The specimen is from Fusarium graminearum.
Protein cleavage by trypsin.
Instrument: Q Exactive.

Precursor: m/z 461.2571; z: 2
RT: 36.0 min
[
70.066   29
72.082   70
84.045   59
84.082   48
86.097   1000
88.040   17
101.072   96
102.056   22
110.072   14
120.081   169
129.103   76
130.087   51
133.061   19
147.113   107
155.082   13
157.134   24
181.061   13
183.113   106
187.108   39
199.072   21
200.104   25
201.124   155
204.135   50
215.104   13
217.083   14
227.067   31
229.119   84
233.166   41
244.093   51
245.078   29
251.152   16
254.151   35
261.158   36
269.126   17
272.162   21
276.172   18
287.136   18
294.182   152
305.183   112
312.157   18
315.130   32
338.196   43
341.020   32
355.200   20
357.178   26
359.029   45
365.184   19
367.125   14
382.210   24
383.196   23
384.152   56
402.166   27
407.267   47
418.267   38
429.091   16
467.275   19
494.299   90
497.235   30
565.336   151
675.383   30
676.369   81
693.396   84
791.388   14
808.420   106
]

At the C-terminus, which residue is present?
Residue: lysine (K).

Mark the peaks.
imm L/I = 86.097 | imm F = 120.081 | a2 = 201.124 | y2 = 294.182 | y5 = 565.336 | y1 = 147.113 | y7 = 808.420 | imm Q = 101.072 | y4 = 494.299 | b2 = 229.119 | y6 = 693.396 | y6-NH3 = 676.369 | y1-H2O = 129.103 | imm Q-NH3 = 84.045 | internal DQ = 244.093 | y1-NH3 = 130.087 | imm K-NH3 = 84.082 | y3 = 407.267 | y6-H2O++ = 338.196 | internal LF-CO = 233.166 | internal LF = 261.158 | internal ASL-H2O = 254.151 | internal DQA = 315.130 | y6-H2O = 675.383 | b5-H2O = 497.235 | internal DQAS = 402.166 | b3 = 357.178 | internal QA = 200.104 | internal ASL = 272.162 | y2-H2O = 276.172 | internal QAS = 287.136 | internal QAS-H2O = 269.126 | imm D = 88.040

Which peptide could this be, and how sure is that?
LDQASLFK
Estimated probability: 0.99
Close rivals: n/a

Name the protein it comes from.
DNA sliding clamp PCNA (FUG_LOCUS257833, A0A4E9DPA1, Gibberella zeae), residues 634 to 641.

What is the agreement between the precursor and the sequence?
Error in ppm: +3.2 (calculated m/z 461.2556).

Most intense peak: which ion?
m/z 86.097 represents imm L/I, namely the immonium ion of leucine or isoleucine.